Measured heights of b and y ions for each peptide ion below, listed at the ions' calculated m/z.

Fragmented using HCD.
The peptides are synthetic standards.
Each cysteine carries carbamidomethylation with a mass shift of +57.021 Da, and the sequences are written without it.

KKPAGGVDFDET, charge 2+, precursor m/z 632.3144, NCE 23
120.066	8.4 <y1>
249.108	8.5 <y2>
257.197	14.5 <b2>
354.250	0.7 <b3>
364.135	3.9 <y3>
377.216	1.5 <b8++>
425.287	3.1 <b4>
450.751	2.0 <b9++>
482.309	1.8 <b5>
508.264	32.6 <b10++>
511.203	5.4 <y4>
539.330	0.8 <b6>
572.785	100.0 <b11++>
638.398	8.8 <b7>
753.425	12.2 <b8>
839.342	1.8 <y8>
900.494	7.6 <b9>
910.379	0.7 <y9>
1007.432	16.8 <y10>
1015.521	19.3 <b10>
1135.527	2.4 <y11>
1144.563	9.0 <b11>

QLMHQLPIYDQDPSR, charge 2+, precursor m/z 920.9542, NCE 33
175.119	10.9 <y1>
242.150	11.5 <b2>
262.151	1.5 <y2>
359.204	100.0 <y3>
373.190	5.4 <b3>
474.231	2.8 <y4>
510.249	23.5 <b4>
602.289	22.9 <y5>
638.308	13.9 <b5>
717.316	7.8 <y6>
734.863	10.6 <y12++>
751.392	13.5 <b6>
800.383	1.4 <y13++>
880.380	7.8 <y7>
993.464	4.1 <y8>
1090.516	95.3 <y9>
1124.592	1.2 <b9>
1203.600	34.9 <y10>
1331.659	16.3 <y11>
1468.718	9.8 <y12>
1482.705	2.7 <b12>
1599.758	3.7 <y13>

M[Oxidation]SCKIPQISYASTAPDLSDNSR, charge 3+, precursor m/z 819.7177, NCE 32
175.119	4.8 <y1>
235.075	5.7 <b2>
262.151	1.6 <y2>
376.194	18.9 <y3>
395.105	5.5 <b3>
431.202	9.8 <b7++>
452.212	12.9 <y8++>
487.744	6.5 <b8++>
491.221	4.6 <y4>
523.200	7.0 <b4>
531.260	8.1 <b9++>
578.253	9.8 <y5>
612.791	4.0 <b10++>
636.284	27.4 <b5>
648.310	3.1 <b11++>
691.337	34.0 <y6>
806.364	12.2 <y7>
861.396	11.9 <b7>
903.417	100.0 <y8>
974.454	27.0 <y9>
1061.512	6.6 <b9>
1075.501	13.3 <y10>
1162.533	20.2 <y11>
1224.575	1.8 <b10>
1233.571	12.8 <y12>
1396.634	2.1 <y13>
1483.666	3.9 <y14>

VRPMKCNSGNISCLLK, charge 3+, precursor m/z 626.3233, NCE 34
147.113	100.0 <y1>
187.144	4.6 <y3++>
256.177	29.9 <b2>
260.197	42.2 <y2>
373.281	8.9 <y3>
484.270	18.7 <b4>
533.312	9.7 <y4>
572.771	34.2 <b10++>
612.365	12.5 <b5>
620.344	33.3 <y5>
629.313	9.5 <b11++>
672.829	10.6 <b12++>
752.845	8.9 <b13++>
811.397	9.7 <y14++>
904.492	23.2 <y8>
991.524	17.4 <y9>

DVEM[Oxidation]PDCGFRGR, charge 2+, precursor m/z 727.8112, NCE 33
175.119	5.5 <y1>
215.103	20.5 <b2>
232.140	9.2 <y2>
344.145	25.9 <b3>
376.685	100.0 <y6++>
388.242	1.2 <y3>
434.198	1.2 <y7++>
482.725	23.0 <y8++>
491.181	7.2 <b4>
535.310	1.3 <y4>
556.242	14.2 <y9++>
592.331	3.0 <y5>
620.763	3.4 <y10++>
670.298	28.1 <y11++>
703.260	2.1 <b6>
752.362	24.2 <y6>
867.389	1.4 <y7>
964.442	10.7 <y8>
1223.482	1.5 <b10>
1280.503	1.1 <b11>

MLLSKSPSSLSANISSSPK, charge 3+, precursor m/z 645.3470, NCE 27
147.113	13.9 <y1>
244.166	13.5 <y2>
245.132	64.2 <b2>
331.198	7.6 <y3>
358.216	14.1 <b3>
418.230	8.2 <y4>
422.733	5.7 <b8++>
502.275	6.9 <y10++>
505.262	59.2 <y5>
618.346	24.0 <y6>
637.833	9.9 <y13++>
660.375	8.2 <b6>
681.349	8.0 <y14++>
715.390	11.5 <b14++>
732.389	55.7 <y7>
745.396	12.5 <y15++>
788.912	39.5 <y16++>
803.426	50.4 <y8>
844.460	6.1 <b8>
845.455	100.0 <y17++>
890.458	97.7 <y9>
894.464	14.2 <b18++>
901.997	25.0 <y18++>
931.492	21.7 <b9>
1274.659	20.5 <y13>
1361.691	14.3 <y14>

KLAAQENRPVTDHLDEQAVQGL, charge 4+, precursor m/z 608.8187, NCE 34
132.102	57.5 <y1>
189.123	63.1 <y2>
242.186	7.9 <b2>
313.223	2.4 <b3>
317.182	10.7 <y3>
384.261	1.8 <b4>
456.257	4.2 <b8++>
487.592	6.1 <b13+++>
525.286	4.3 <b14+++>
563.629	35.7 <b15+++>
597.971	3.2 <y16+++>
604.841	1.6 <b11++>
606.643	48.8 <b16+++>
641.362	2.5 <b6>
649.329	100.0 <b17+++>
662.354	11.6 <b12++>
673.008	49.5 <b18+++>
730.884	16.0 <b13++>
787.426	12.1 <b14++>
839.431	2.5 <y15++>
844.939	14.9 <b15++>
909.461	26.2 <b16++>
973.490	10.8 <b17++>
1009.008	13.1 <b18++>
1058.543	3.7 <b19++>

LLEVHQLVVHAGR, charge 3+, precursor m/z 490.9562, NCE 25
175.119	1.0 <y1>
220.622	9.4 <y4++>
227.175	25.3 <b2>
232.140	2.5 <y2>
270.156	4.8 <y5++>
303.178	8.0 <y3>
319.690	2.1 <y6++>
356.218	9.7 <b3>
360.706	1.2 <b6++>
376.232	1.5 <y7++>
417.248	2.9 <b7++>
440.236	16.3 <y4>
440.262	3.1 <y8++>
455.286	2.1 <b4>
466.782	2.3 <b8++>
508.791	42.3 <y9++>
516.316	0.5 <b9++>
539.305	16.1 <y5>
558.325	26.0 <y10++>
584.846	2.4 <b10++>
592.345	2.0 <b5>
620.364	1.1 <b11++>
622.847	100.0 <y11++>
638.373	6.9 <y6>
679.389	33.9 <y12++>
720.404	3.0 <b6>
751.457	6.0 <y7>
833.488	5.0 <b7>
879.516	7.0 <y8>
932.556	4.7 <b8>
1016.575	0.4 <y9>
1031.625	2.9 <b9>

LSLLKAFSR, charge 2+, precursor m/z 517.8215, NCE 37
175.119	9.4 <y1>
201.123	32.9 <b2>
262.151	4.2 <y2>
304.679	14.7 <y5++>
314.207	14.2 <b3>
361.221	13.5 <y6++>
409.219	15.5 <y3>
417.763	11.9 <y7++>
427.292	1.3 <b4>
461.279	34.9 <y8++>
480.257	77.1 <y4>
608.352	100.0 <y5>
626.424	1.5 <b6>
721.436	64.5 <y6>
834.520	21.3 <y7>
860.524	0.2 <b8>
921.552	16.2 <y8>

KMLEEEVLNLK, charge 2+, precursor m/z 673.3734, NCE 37
147.113	100.0 <y1>
260.143	30.8 <b2>
260.197	63.6 <y2>
358.221	7.9 <y6++>
373.227	20.4 <b3>
374.240	84.9 <y3>
487.324	70.8 <y4>
502.269	8.5 <b4>
586.392	31.5 <y5>
631.312	12.1 <b5>
715.435	19.4 <y6>
760.355	39.1 <b6>
844.477	38.0 <y7>
859.423	58.2 <b7>
972.507	37.0 <b8>
973.520	62.2 <y8>
1086.604	71.4 <y9>
1199.634	7.2 <b10>
1217.645	27.3 <y10>

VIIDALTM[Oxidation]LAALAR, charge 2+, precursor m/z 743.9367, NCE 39
175.119	96.2 <y1>
213.160	100.0 <b2>
246.156	21.1 <y2>
326.244	4.6 <b3>
359.240	16.6 <y3>
430.277	25.1 <y4>
441.271	6.1 <b4>
501.314	28.5 <y5>
512.308	7.4 <b5>
614.398	32.7 <y6>
761.434	10.3 <y7>
862.482	26.7 <y8>
975.566	8.7 <y9>
1046.603	9.6 <y10>
1161.630	6.9 <y11>

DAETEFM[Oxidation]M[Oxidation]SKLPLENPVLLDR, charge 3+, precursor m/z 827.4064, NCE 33
175.119	42.6 <y1>
187.071	47.3 <b2>
290.146	15.3 <y2>
316.114	19.8 <b3>
356.721	15.9 <y6++>
403.230	15.9 <y3>
417.162	8.8 <b4>
516.314	25.4 <y4>
583.332	14.9 <y10++>
615.382	10.2 <y5>
712.435	63.8 <y6>
826.478	36.7 <y7>
955.521	26.2 <y8>
1032.529	35.9 <y17++>
1165.658	100.0 <y10>
1278.742	9.9 <y11>

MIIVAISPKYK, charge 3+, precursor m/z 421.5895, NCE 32
147.113	9.0 <y1>
245.132	37.6 <b2>
268.166	6.4 <y4++>
310.176	26.4 <y2>
311.682	8.1 <y5++>
358.216	8.1 <b3>
368.224	5.4 <y6++>
403.742	9.7 <y7++>
438.271	12.4 <y3>
453.276	10.7 <y8++>
457.284	3.0 <b4>
509.818	1.8 <y9++>
528.321	3.3 <b5>
535.324	82.6 <y4>
622.356	63.3 <y5>
735.440	32.3 <y6>
806.477	100.0 <y7>
905.545	34.6 <y8>
1018.630	1.5 <y9>

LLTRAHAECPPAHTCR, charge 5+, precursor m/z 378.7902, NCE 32
175.119	49.3 <y1>
227.175	6.3 <b2>
287.132	50.6 <y4++>
322.650	14.1 <y5++>
335.150	16.7 <y2>
346.714	32.7 <b6++>
371.177	84.7 <y6++>
382.232	22.7 <b7++>
419.703	100.0 <y7++>
436.197	98.5 <y3>
446.754	24.4 <b8++>
499.718	9.6 <y8++>
519.265	7.8 <b14+++>
526.769	6.3 <b9++>
555.256	23.4 <y14+++>
573.256	63.9 <y4>
644.293	53.0 <y5>
692.420	14.2 <b6>
741.346	74.8 <y6>
838.399	29.6 <y7>
892.500	6.2 <b8>